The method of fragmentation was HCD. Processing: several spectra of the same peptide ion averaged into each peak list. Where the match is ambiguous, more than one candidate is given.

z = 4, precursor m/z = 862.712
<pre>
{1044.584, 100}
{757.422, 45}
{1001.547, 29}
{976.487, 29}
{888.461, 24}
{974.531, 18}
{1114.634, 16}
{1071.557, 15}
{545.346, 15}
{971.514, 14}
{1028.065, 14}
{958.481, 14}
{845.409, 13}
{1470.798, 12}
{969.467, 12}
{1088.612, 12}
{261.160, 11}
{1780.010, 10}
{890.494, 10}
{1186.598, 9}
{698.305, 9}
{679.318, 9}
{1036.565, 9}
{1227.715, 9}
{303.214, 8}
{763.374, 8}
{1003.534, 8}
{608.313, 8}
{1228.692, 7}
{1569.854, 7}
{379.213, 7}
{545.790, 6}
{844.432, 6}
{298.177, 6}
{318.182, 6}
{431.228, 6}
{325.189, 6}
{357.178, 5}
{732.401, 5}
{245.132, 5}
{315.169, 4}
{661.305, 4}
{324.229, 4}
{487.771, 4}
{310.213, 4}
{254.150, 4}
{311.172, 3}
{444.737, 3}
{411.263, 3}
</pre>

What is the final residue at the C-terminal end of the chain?
Arginine (R)

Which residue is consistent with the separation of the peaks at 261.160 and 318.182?
A difference of 57.022 is observed; it matches glycine (G), residue mass 57.021.

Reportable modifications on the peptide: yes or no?
None.

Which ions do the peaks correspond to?
y2 303.214; y4 545.346; y6 757.422; y6++ 379.213; y7 888.461; y7++ 444.737; y8 1001.547; y9 1114.634; y10 1227.715; y12 1470.798; y13 1569.854; y15 1780.010; y15++ 890.494; y18++ 1044.584; b2 261.160; b3 318.182; b6 679.318; b9 976.487; b6-H2O 661.305; b9-H2O 958.481; b10-H2O 1071.557; int. IM 245.132; int. PSI 298.177; int. PLV 310.213; int. NPL 325.189; int. NEL 357.178; int. PSII 411.263

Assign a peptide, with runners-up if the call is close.
FIGMTEPSIIAAEPPNPLVNELIIMPDIEKR
Confidence: very strong, 99%

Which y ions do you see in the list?
y2, y4, y6, y7, y8, y9, y10, y12, y13, y15 and y18.

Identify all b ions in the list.
b2, b3, b6 and b9.

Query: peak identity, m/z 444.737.
Identity of m/z 444.737: y7++ - the last 7 residues (MPDIEKR), charge 2+.

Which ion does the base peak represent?
That peak, m/z 1044.584, is y18++: the last 18 residues (PPNPLVNELIIMPDIEKR), charge 2+.